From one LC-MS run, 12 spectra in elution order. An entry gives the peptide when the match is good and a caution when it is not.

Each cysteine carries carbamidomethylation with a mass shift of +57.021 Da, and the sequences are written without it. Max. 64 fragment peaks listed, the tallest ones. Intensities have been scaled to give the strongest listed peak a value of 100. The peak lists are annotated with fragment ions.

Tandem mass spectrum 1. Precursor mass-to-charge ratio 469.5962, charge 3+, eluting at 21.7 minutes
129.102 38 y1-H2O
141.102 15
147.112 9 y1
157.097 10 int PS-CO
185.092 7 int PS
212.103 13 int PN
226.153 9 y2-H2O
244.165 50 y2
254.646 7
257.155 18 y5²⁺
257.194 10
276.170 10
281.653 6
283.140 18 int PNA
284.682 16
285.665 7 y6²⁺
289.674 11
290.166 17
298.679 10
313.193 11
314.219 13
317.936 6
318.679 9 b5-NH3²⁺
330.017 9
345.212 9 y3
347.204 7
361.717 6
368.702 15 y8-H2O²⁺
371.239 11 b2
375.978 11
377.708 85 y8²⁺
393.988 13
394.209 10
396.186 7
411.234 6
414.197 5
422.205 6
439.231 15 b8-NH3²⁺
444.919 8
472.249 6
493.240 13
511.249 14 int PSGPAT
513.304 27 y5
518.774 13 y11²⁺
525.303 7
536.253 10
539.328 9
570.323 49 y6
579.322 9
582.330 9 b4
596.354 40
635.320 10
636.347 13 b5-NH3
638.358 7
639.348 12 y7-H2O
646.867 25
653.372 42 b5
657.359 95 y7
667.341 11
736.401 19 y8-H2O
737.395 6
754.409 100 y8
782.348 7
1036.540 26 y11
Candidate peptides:
#1 KK[GG]PNAPSGPATPK (prob. 0.55)
#2 K[GG]KPNAPSGPATPK (prob. 0.45)
Localization is not certain.

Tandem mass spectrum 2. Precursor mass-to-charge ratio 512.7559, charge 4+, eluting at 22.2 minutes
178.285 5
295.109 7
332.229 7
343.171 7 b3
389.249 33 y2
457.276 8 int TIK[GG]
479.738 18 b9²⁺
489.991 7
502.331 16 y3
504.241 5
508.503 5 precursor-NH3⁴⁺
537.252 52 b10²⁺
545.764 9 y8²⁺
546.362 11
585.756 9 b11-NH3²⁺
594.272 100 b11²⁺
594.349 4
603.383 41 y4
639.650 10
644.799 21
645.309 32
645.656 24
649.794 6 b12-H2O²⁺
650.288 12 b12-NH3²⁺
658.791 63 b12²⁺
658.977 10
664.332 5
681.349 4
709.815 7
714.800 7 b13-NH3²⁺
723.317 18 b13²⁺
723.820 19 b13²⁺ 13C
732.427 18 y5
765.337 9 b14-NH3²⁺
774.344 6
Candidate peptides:
#1 RGETSGRVDDNEETIK[GG]K (prob. 0.95)
PTMs: a diglycine remnant of ubiquitin on K16

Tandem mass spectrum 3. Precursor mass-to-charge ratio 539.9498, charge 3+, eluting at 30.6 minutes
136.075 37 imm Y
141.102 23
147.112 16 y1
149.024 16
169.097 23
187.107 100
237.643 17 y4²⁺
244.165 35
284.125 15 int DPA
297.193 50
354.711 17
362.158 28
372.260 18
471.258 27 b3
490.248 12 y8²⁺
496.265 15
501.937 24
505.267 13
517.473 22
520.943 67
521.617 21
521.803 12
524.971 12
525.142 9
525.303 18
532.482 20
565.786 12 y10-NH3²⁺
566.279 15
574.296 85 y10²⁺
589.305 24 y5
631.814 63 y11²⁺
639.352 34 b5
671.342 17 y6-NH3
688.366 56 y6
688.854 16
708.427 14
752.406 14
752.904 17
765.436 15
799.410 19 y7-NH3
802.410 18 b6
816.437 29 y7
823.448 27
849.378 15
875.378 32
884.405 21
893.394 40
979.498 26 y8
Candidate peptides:
#1 K[GG]LDPAYQVDRGNK (prob. 0.99)
PTMs: a diglycine remnant of ubiquitin on K1

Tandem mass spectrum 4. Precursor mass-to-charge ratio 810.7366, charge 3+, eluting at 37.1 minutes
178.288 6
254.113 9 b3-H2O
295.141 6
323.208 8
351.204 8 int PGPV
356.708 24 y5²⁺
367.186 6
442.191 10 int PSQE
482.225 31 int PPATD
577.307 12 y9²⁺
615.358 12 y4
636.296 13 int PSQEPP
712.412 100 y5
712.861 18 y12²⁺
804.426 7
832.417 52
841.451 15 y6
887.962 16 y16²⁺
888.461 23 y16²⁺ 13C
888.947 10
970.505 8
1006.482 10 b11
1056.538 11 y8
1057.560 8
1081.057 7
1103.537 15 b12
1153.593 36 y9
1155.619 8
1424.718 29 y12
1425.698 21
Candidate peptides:
#1 SSPPATDPGPVPSSPSQEPPTK[GG]R (prob. 0.90)
PTMs: a diglycine remnant of ubiquitin on K22

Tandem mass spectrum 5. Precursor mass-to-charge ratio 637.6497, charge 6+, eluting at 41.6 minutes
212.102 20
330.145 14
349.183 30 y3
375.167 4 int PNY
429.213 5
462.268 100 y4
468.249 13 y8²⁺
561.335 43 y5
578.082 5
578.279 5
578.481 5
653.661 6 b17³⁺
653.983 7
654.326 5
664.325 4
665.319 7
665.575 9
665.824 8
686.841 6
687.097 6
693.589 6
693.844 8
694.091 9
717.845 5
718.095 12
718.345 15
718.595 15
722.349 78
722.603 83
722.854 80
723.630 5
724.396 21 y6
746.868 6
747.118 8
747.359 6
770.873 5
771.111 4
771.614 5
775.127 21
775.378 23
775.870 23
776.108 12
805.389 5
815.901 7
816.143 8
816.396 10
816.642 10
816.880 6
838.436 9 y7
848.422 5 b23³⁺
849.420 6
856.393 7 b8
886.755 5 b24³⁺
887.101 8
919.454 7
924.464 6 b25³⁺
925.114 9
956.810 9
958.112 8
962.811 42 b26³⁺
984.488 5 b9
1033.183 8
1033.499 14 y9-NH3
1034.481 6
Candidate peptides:
#1 HGGYKPTDKHKTDLNHENLKGGDDLDPNYVLSSR (prob. 0.90)
PTMs: none

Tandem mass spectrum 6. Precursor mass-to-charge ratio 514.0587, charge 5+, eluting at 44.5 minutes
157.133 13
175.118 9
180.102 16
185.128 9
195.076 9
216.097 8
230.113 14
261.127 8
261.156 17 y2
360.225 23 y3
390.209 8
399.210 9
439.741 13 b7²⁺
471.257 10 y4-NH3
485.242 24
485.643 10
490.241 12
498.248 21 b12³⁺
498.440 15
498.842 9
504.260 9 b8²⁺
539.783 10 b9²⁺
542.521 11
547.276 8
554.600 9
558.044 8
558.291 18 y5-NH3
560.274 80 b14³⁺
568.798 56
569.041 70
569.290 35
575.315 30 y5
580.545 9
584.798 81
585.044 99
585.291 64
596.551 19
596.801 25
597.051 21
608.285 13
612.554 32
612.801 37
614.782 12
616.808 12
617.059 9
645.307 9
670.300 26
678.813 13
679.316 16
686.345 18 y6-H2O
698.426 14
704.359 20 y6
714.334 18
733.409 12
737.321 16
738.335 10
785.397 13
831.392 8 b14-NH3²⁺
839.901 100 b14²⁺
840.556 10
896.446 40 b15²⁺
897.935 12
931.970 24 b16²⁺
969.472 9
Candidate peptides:
#1 KIQHELEEAEERADIAESQVNK (prob. 0.45)
#2 KLQHELEEAEERADIAESQVNK (prob. 0.45)
I/L variants: identical fragment masses.

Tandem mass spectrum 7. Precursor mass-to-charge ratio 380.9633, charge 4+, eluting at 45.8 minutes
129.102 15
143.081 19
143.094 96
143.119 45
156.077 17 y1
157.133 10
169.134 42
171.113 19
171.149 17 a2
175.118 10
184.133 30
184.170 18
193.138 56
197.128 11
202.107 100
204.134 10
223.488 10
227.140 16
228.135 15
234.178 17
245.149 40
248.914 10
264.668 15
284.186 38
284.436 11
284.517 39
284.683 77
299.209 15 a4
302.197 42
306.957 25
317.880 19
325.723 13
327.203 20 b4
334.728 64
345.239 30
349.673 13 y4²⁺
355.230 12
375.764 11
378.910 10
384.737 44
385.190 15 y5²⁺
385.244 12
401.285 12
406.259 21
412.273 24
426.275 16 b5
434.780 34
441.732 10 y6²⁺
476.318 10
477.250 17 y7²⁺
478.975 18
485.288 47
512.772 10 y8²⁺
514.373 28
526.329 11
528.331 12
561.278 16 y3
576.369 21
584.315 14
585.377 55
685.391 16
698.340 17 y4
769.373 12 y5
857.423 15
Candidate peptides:
#1 VVAGVAAALAHK[GG]YH (prob. 0.90)
PTMs: a diglycine remnant of ubiquitin on K12

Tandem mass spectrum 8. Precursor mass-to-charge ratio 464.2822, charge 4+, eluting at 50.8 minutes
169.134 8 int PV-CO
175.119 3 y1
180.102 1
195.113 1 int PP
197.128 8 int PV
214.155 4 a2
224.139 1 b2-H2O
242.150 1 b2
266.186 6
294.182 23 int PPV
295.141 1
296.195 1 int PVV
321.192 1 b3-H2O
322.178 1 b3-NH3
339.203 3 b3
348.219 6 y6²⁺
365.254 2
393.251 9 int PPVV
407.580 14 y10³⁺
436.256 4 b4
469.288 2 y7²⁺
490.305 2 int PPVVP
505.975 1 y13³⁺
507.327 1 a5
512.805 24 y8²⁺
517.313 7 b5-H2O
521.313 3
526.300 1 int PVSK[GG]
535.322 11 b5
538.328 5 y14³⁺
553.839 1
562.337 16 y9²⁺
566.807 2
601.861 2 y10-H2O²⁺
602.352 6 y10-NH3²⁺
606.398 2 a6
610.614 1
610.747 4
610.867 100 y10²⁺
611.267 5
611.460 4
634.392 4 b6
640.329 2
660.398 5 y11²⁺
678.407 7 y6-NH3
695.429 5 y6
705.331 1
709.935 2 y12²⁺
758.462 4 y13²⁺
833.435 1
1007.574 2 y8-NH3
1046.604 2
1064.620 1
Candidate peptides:
#1 QLPPVVPVSK[GG]PGPLRR (prob. 0.99)
PTMs: a diglycine remnant of ubiquitin on K10

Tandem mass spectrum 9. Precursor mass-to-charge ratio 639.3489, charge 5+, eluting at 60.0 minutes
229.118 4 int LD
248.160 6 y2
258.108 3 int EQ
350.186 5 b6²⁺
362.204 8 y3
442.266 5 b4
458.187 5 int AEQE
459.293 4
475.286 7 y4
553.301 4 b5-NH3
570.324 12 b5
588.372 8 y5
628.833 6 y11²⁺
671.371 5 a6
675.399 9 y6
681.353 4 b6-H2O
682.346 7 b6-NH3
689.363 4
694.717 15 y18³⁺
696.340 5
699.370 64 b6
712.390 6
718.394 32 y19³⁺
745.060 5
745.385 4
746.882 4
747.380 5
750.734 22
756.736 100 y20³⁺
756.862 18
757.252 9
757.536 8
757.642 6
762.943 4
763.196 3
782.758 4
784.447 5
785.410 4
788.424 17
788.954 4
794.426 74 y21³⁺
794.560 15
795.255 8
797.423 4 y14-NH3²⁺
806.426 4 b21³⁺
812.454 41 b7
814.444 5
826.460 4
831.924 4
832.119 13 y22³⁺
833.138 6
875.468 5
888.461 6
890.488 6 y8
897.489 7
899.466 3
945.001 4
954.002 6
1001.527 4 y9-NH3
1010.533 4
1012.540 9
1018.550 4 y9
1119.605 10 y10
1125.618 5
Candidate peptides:
#1 KIAEQELLDASERVQLLHTQNTSLINTK (prob. 0.99)
PTMs: none

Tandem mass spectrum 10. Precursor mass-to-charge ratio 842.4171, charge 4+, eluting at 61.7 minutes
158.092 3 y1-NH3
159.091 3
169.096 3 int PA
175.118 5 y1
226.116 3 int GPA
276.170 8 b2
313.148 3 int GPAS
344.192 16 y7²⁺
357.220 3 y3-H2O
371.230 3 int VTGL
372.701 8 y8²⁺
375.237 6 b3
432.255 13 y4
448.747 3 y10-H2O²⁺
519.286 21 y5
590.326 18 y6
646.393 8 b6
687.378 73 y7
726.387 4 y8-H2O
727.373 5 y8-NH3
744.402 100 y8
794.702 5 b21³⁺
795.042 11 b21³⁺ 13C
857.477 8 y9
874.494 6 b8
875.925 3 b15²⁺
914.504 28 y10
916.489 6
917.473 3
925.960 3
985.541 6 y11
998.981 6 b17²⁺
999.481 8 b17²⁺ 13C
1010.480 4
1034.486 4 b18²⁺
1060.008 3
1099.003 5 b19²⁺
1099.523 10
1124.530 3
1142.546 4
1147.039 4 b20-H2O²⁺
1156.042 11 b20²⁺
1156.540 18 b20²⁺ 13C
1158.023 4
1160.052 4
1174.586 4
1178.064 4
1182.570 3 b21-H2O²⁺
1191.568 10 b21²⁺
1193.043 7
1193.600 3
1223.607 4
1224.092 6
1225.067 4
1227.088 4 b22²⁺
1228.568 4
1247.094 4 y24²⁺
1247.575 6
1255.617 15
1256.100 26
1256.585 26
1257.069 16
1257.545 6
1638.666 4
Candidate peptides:
#1 FKVTGLVEGNEYEFHVM[Oxidation]AENAAGIGPASGISR (prob. 0.99)
PTMs: oxidation on M17

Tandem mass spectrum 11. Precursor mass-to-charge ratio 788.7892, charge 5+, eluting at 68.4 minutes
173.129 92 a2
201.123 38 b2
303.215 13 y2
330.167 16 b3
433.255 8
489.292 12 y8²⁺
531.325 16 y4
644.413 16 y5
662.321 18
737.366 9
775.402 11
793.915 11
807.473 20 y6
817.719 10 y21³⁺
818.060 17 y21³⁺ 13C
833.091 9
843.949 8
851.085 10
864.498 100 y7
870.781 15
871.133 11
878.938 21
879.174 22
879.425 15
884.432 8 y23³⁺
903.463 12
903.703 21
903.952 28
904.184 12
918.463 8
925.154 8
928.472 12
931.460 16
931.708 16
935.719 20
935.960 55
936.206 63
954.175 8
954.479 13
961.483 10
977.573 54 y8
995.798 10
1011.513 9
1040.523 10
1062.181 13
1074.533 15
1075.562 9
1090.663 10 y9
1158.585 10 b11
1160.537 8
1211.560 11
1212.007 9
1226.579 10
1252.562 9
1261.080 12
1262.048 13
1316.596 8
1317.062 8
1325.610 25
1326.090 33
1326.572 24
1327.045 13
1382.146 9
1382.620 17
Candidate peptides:
#1 SLEVTNIAKDSMTVCWNRPDSDGGSEIIGYIVEKR (prob. 0.90)
PTMs: only the fixed ones

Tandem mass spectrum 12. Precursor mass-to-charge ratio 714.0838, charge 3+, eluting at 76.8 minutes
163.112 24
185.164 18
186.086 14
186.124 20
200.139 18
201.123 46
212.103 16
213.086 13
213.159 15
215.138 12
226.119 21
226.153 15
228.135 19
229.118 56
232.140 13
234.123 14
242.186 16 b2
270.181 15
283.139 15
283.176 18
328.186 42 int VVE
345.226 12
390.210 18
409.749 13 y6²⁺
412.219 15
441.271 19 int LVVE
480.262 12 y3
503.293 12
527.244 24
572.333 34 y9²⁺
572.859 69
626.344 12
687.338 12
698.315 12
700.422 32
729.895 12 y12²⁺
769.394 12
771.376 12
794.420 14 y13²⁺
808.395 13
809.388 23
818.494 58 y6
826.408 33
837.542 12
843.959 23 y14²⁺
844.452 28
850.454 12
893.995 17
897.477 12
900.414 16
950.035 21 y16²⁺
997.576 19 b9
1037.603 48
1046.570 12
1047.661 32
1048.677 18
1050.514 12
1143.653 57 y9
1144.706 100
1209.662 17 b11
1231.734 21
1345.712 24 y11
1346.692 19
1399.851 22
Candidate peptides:
#1 IKLVVEISDPDLPLKWFK (prob. 0.99)
PTMs: none

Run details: Sample source (organism): Mus musculus. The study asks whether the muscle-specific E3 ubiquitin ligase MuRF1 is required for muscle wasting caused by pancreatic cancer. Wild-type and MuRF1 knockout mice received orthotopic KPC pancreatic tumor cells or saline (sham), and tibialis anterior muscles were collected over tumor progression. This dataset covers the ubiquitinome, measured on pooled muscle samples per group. Sample details: material: tibialis anterior muscle (pooled); extract: diGly (K-ε-GG) ubiquitin remnant peptide enrichment. Protein digestion was performed with trypsin. The peptide ions were fragmented by HCD; the mass spectrometer was Orbitrap Fusion Lumos.